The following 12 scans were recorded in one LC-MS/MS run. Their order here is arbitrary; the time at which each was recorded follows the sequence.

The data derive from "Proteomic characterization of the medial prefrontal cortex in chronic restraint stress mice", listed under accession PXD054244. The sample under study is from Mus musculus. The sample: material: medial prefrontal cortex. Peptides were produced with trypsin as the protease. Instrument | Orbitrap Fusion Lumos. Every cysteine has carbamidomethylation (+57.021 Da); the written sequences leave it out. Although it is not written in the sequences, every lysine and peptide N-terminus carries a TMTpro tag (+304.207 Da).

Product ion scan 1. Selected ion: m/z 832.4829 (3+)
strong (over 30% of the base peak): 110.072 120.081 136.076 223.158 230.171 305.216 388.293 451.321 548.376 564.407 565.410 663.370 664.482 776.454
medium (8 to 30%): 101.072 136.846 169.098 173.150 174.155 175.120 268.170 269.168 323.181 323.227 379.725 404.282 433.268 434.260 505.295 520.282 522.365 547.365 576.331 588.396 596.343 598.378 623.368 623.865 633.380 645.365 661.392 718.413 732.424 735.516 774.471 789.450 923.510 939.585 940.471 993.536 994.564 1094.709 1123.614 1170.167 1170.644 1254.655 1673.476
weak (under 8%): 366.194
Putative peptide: EAASLFAEMFGGKPK, 99%
Ion assignments: 451.321: y1; 548.376: y2; 1094.709: y5; 434.260: b1; 505.295: b2; 576.331: b3; 663.370: b4; 776.454: b5; 923.510: b6; 994.564: b7; 1123.614: b8; 1254.655: b9; 645.365: b4-H2O; 120.081: imm. F; 305.216: intact tag
Eluted at 55.4 min

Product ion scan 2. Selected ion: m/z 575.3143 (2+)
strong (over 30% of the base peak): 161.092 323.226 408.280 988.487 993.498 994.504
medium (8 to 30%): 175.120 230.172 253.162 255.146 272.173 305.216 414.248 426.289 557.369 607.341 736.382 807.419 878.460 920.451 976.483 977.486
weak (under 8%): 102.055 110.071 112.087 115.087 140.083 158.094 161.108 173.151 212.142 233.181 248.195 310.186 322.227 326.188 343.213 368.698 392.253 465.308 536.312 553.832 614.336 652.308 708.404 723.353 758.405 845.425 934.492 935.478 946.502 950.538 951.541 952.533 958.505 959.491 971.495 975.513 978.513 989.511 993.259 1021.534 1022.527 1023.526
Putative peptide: SGSAEAAPR, 99%
Ion assignments: 175.120: y1; 272.173: y2; 343.213: y3; 414.248: y4; 614.336: y6; 392.253: b1; 536.312: b3; 607.341: b4; 736.382: b5; 807.419: b6; 878.460: b7; 975.513: b8; 158.094: y1-NH3; 255.146: y2-NH3; 326.188: y3-NH3; 102.055: imm. E; 112.087: imm. R-NH3; 305.216: intact tag
Eluted at 18.5 min

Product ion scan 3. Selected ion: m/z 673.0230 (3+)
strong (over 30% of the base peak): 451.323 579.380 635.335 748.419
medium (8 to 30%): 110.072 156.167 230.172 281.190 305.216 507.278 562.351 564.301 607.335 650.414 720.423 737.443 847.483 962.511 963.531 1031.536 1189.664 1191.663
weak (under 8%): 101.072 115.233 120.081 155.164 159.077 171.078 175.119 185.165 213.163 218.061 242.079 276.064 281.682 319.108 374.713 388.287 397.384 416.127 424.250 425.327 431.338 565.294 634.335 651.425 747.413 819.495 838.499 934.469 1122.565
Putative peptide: SDGALVDCGTSAQK, 99%
Ion assignments: 451.323: y1; 579.380: y2; 650.414: y3; 737.443: y4; 838.499: y5; 507.278: b2; 564.301: b3; 635.335: b4; 748.419: b5; 847.483: b6; 962.511: b7; 562.351: y2-NH3; 281.682: y2-NH3 2+; 720.423: y4-NH3; 607.335: a4; 819.495: a6; 159.077: internal GT; 218.061: internal CG; 276.064: internal DC; 319.108: internal CGT; 101.072: imm. Q; 305.216: intact tag
Eluted at 28.1 min

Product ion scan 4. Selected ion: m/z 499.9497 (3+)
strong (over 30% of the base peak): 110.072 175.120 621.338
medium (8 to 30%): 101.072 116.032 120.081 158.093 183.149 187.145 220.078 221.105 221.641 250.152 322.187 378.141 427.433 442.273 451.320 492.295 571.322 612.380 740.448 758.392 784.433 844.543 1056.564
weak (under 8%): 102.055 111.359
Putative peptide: HGLQHEGIFR, 99%
Ion assignments: 175.120: y1; 322.187: y2; 492.295: y4; 621.338: y5; 758.392: y6; 1056.564: y9; 442.273: b1; 221.641: b1 2+; 250.152: b2 2+; 612.380: b3; 740.448: b4; 158.093: y1-NH3; 101.072: imm. Q; 102.055: imm. E; 110.072: imm. H; 120.081: imm. F
Eluted at 23.4 min

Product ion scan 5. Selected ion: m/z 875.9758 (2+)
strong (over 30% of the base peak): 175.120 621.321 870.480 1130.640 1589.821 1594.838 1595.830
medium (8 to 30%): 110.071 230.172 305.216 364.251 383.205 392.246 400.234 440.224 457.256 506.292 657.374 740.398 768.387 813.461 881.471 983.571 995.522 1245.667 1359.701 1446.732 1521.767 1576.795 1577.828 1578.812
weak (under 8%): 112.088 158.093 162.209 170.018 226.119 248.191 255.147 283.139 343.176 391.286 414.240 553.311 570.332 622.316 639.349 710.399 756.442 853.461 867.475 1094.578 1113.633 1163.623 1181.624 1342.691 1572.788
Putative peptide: SNDFIGGVSLGPGAR, 99%
Ion assignments: 175.120: y1; 400.234: y4; 457.256: y5; 570.332: y6; 657.374: y7; 756.442: y8; 813.461: y9; 870.480: y10; 983.571: y11; 1130.640: y12; 1245.667: y13; 1359.701: y14; 392.246: b1; 506.292: b2; 621.321: b3; 768.387: b4; 881.471: b5; 995.522: b7; 1094.578: b8; 1181.624: b9; 158.093: y1-NH3; 383.205: y4-NH3; 440.224: y5-NH3; 553.311: y6-NH3; 639.349: y7-H2O; 853.461: y10-NH3; 1342.691: y14-NH3; 1163.623: b9-H2O; 364.251: a1; 740.398: a4; 867.475: prec-NH3 2+; 226.119: internal PGA; 283.139: internal GPGA; 112.088: imm. R-NH3; 305.216: intact tag
Eluted at 41.0 min

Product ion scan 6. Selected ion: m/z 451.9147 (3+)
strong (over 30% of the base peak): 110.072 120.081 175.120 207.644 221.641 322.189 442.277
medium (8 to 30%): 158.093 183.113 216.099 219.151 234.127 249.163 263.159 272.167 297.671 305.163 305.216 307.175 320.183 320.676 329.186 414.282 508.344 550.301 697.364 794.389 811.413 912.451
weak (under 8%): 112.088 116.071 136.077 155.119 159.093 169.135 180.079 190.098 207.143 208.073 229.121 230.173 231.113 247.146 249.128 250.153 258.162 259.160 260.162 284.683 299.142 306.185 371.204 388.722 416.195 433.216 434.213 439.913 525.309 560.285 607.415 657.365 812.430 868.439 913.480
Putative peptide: HTNFVEFR, 99%
Ion assignments: 175.120: y1; 322.189: y2; 550.301: y4; 697.364: y5; 811.413: y6; 912.451: y7; 442.277: b1; 221.641: b1 2+; 272.167: b2 2+; 657.365: b3; 329.186: b3 2+; 158.093: y1-NH3; 305.163: y2-NH3; 433.216: y3-H2O; 794.389: y6-NH3; 525.309: b2-H2O; 263.159: b2-H2O 2+; 320.183: b3-H2O 2+; 320.676: b3-NH3 2+; 414.282: a1; 216.099: internal TN; 219.151: internal FV-CO; 229.121: internal VE; 247.146: internal FV; 110.072: imm. H; 112.088: imm. R-NH3; 120.081: imm. F; 305.216: intact tag
Eluted at 28.9 min

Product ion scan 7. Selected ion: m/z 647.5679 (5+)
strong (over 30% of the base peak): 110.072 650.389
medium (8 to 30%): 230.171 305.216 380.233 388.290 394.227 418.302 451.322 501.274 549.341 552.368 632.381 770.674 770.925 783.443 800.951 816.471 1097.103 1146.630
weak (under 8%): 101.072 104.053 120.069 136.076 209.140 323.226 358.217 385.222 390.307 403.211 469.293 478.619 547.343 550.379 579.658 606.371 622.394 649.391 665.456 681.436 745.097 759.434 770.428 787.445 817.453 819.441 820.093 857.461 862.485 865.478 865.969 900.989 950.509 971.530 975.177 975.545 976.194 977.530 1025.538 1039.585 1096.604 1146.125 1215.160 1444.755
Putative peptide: LMTHVDKAEGTTYRDELLTK, 99%
Ion assignments: 451.322: y1; 552.368: y2; 665.456: y3; 800.951: y11 2+; 865.478: y12 2+; 900.989: y13 2+; 745.097: y14 3+; 783.443: y15 3+; 816.471: y16 3+; 418.302: b1; 549.341: b2; 650.389: b3; 787.445: b4; 394.227: b4 2+; 501.274: b6 2+; 478.619: b7 3+; 817.453: b9 2+; 819.441: b16 3+; 1215.160: y16-H2O 2+; 632.381: b3-H2O; 385.222: b4-H2O 2+; 390.307: a1; 622.394: a3; 104.053: imm. M; 110.072: imm. H; 136.076: imm. Y; 305.216: intact tag
Eluted at 36.4 min

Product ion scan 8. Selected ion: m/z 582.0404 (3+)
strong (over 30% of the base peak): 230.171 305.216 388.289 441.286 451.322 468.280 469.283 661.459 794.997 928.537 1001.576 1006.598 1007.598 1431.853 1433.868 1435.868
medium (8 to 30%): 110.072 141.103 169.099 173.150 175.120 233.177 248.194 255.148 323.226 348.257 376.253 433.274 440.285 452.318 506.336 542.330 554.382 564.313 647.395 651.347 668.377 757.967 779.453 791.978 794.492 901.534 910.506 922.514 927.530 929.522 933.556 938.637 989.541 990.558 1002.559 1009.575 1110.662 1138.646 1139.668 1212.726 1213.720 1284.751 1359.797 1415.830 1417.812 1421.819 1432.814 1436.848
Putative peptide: AGMSKPIK, 99%
Ion assignments: 451.322: y1; 661.459: y3; 376.253: b1; 433.274: b2; 564.313: b3; 651.347: b4; 542.330: b5 2+; 647.395: b7 2+; 348.257: a1; 305.216: intact tag
Eluted at 26.4 min

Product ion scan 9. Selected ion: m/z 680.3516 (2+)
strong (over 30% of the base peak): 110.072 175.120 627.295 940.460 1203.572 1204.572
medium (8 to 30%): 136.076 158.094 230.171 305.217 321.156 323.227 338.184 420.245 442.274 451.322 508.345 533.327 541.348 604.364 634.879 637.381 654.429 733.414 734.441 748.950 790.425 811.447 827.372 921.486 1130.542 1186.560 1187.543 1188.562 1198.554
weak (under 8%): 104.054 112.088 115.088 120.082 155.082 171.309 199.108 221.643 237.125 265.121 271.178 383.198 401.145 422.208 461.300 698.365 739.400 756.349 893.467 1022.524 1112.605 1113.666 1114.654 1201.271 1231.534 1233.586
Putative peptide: DLAEGMTYR, 99%
Ion assignments: 175.120: y1; 338.184: y2; 627.295: y5; 756.349: y6; 827.372: y7; 940.460: y8; 420.245: b1; 533.327: b2; 604.364: b3; 733.414: b4; 790.425: b5; 921.486: b6; 1022.524: b7; 158.094: y1-NH3; 321.156: y2-NH3; 422.208: y3-NH3; 104.054: imm. M; 112.088: imm. R-NH3; 136.076: imm. Y; 305.217: intact tag
Eluted at 33.4 min

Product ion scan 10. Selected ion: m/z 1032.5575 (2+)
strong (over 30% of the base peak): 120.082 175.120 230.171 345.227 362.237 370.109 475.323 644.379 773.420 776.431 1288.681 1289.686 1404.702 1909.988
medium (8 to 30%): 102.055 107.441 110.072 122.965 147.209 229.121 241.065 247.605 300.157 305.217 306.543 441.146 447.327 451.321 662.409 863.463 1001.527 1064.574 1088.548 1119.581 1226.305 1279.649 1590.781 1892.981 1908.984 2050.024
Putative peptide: GLWDSLSIDEAVEAVR, 99%
Ion assignments: 175.120: y1; 345.227: y3; 644.379: y6; 773.420: y7; 1001.527: y9; 1288.681: y12; 362.237: b1; 475.323: b2; 776.431: b4; 863.463: b5; 447.327: a2; 229.121: internal ID; 300.157: internal EAV; 102.055: imm. E; 305.217: intact tag
Eluted at 57.7 min

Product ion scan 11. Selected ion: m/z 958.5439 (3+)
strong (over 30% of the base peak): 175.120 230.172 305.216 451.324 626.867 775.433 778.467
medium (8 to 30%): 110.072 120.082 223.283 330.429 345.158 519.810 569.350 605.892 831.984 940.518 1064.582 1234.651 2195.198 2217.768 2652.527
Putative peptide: WDKVDPAELFSQAPTEK, 90%
Ion assignments: 451.324: y1; 778.467: y4; 1064.582: y7; 519.810: b3 2+; 569.350: b4 2+; 626.867: b5 2+; 775.433: b8 2+; 831.984: b9 2+; 940.518: b11-NH3 2+; 120.082: imm. F; 305.216: intact tag
Eluted at 50.6 min

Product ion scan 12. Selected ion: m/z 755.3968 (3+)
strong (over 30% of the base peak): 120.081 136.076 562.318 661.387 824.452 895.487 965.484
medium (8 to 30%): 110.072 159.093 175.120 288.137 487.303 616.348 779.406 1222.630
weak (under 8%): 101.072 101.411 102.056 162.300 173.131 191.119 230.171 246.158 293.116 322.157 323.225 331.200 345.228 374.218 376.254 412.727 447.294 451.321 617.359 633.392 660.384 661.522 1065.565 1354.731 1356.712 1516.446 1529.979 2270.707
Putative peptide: AADVYAFGTVWYELQAR, 99%
Ion assignments: 175.120: y1; 246.158: y2; 374.218: y3; 487.303: y4; 616.348: y5; 779.406: y6; 965.484: y7; 1222.630: y10; 376.254: b1; 447.294: b2; 562.318: b3; 661.387: b4; 824.452: b5; 895.487: b6; 633.392: a4; 293.116: internal YE; 101.072: imm. Q; 102.056: imm. E; 120.081: imm. F; 136.076: imm. Y; 159.093: imm. W
Eluted at 58.5 min